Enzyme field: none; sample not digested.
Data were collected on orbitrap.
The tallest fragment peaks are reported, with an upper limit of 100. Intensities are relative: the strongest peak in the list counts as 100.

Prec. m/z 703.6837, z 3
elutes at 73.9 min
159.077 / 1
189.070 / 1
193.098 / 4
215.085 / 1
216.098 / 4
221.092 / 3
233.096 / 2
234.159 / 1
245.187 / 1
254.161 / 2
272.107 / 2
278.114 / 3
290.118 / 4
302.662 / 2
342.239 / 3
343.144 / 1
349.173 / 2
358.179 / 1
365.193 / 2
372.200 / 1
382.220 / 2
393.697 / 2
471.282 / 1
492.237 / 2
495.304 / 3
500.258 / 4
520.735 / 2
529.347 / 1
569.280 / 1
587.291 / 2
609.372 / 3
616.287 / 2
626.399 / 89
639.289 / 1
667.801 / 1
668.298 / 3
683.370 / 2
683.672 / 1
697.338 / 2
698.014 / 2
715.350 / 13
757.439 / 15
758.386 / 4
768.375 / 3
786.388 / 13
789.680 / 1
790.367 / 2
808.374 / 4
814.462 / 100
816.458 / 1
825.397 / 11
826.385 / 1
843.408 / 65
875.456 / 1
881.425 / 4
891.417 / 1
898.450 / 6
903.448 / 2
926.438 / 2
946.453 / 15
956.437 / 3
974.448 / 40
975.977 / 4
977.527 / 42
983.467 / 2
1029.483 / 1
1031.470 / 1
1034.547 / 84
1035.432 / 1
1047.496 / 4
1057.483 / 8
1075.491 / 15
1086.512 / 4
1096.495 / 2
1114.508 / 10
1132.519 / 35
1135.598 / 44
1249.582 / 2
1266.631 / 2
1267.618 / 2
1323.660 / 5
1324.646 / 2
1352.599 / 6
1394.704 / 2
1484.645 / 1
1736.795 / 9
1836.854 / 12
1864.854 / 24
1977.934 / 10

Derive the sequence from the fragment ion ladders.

The precursor sits at m/z 703.6837 with charge 3+, so the neutral mass is 2108.029 Da.

Here is the y series, read from the C-terminus and starting from water plus a proton (19.018):
y2 245.187: +226.169 = maybe L/I + L/I
y4 529.347: +284.160 = possibly Q + R
y5 626.399: +97.052 = P
y6 757.439: +131.040 = M
y7 814.462: +57.023 = G
y8 977.527: +163.065 = Y
y9 1034.547: +57.020 = G
y10 1135.598: +101.051 = T
y11 1266.631: +131.033 = M
y12 1323.660: +57.029 = G
y13 1394.704: +71.044 = A
The last y ion falls 714.33 short of MH+, which corresponds to a gap of unknown composition

b series, read from the N-terminus, starting from a proton (1.007):
b2 216.098: +215.091 = possibly N + T, or Q + S
b3 372.200: +156.102 = R
b? 500.258: +128.058 = possibly Q, or A + G
b? 587.291: +87.033 = S
b? 715.350: +128.059 = Q
b? 786.388: +71.038 = A
b? 843.408: +57.020 = G
b? 974.448: +131.040 = M
b? 1075.491: +101.043 = T
b? 1132.519: +57.028 = G
b? 1352.599: +220.080 = possibly G + Y
b? 1736.795: +384.196 = a gap of unknown composition
b? 1864.854: +128.059 = Q
b? 1977.934: +113.080 = L/I
What remains between the final b ion and the whole peptide (MH+, less water)? 113.09 = L/I

Joining the ladders at b 1736.795 and y 529.347: 156.10 = R

Together the steps give [215.091]R[128.058]SQAGMTGYGMPRQLL, with each open stretch written as its mass. Leu and Ile weigh the same, so both are written L.

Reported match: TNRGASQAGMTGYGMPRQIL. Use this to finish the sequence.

215.091 = TN (calculated 215.091)
128.058 = GA (calculated 128.059)
Peptide mass: 2108.026 Da (calculated).

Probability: 99%
What each peak is:
245.187 → y_2
529.347 → y_4
626.399 → y_5
757.439 → y_6
814.462 → y_7
977.527 → y_8
1034.547 → y_9
1135.598 → y_10
1266.631 → y_11
1323.660 → y_12
1394.704 → y_13
216.098 → b_2
372.200 → b_3
500.258 → b_5
587.291 → b_6
715.350 → b_7
358.179 → b_7^2
786.388 → b_8
393.697 → b_8^2
843.408 → b_9
974.448 → b_10
1075.491 → b_11
1132.519 → b_12
1352.599 → b_14
1736.795 → b_17
1864.854 → b_18
1977.934 → b_19
609.372 → y_5-NH3
569.280 → b_6-H2O
697.338 → b_7-H2O
349.173 → b_7-H2O^2
768.375 → b_8-H2O
825.397 → b_9-H2O
826.385 → b_9-NH3
956.437 → b_10-H2O
1057.483 → b_11-H2O
1114.508 → b_12-H2O
639.289 → b_13-H2O^2
667.801 → b_14-H2O^2
668.298 → b_14-NH3^2
758.386 → a_8
946.453 → a_10
1047.496 → a_11
1836.854 → a_18
698.014 → precursor-NH3^3
159.077 → internal AS
189.070 → internal GM
193.098 → internal GY-CO
215.085 → internal MT-H2O
221.092 → internal GY
233.096 → internal MT
254.161 → internal PR
272.107 → internal GMT-H2O
278.114 → internal GYG
290.118 → internal GMT
382.220 → internal PRQ
495.304 → internal PRQI